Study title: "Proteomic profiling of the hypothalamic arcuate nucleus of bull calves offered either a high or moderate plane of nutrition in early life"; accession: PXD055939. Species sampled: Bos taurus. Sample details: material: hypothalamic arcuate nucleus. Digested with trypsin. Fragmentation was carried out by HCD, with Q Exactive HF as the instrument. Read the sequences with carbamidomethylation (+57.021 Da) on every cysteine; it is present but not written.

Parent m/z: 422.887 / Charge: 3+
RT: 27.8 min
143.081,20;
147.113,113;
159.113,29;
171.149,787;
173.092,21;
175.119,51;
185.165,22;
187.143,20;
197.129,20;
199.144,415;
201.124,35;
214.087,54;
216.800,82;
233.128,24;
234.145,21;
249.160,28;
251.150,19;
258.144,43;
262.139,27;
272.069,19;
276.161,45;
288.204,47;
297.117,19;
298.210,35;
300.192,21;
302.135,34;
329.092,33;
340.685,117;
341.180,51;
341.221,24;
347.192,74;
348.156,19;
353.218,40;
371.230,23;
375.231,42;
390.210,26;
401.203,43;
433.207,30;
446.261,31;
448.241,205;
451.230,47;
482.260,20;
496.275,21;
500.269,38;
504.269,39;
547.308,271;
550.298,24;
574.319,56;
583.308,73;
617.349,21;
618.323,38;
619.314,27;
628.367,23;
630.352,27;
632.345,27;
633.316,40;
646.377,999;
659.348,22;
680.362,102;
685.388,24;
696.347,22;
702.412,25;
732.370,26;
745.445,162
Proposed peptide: ALHEAQLAEER (90%)
Formula: C53H87N17O19
Calculated monoisotopic mass: 1265.6364 Da
Intensity explained: 3%
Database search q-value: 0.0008
Taxon: Bos taurus
Observed mass: 1265.639 Da
Peak assignments:
175.119: y1
433.207: y3
451.230: b4